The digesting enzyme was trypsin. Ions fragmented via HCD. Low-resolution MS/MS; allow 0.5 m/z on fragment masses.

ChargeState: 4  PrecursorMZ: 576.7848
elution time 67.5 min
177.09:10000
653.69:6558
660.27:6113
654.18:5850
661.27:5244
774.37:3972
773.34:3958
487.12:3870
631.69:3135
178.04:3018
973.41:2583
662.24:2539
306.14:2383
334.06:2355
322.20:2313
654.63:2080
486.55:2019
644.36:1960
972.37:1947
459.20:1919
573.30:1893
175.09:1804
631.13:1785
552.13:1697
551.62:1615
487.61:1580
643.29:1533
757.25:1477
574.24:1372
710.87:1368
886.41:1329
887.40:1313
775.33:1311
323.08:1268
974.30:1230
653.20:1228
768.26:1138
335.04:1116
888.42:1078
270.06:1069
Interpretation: [+57.0215]-FETDREHFADLLLSNHFR (toss-up, 45%) or FE[+57.0215]TDREHFADLLLSNHFR (long shot, 15%) or FETDREH[+57.0215]FADLLLSNHFR (long shot, 5%)
Ions assigned (first sequence): 175.09: y1+, 322.20: y2+, 459.20: y3+, 573.30: y4+, 660.27: y5+, 773.34: y6+, 886.41: y7+, 334.06: b2+, 972.37: b7+, 487.12: b7++, 653.69: b10++, 710.87: b17+++, 643.29: y5-NH3+, 644.36: b10-H2O++, 177.09: a1+, 306.14: a2+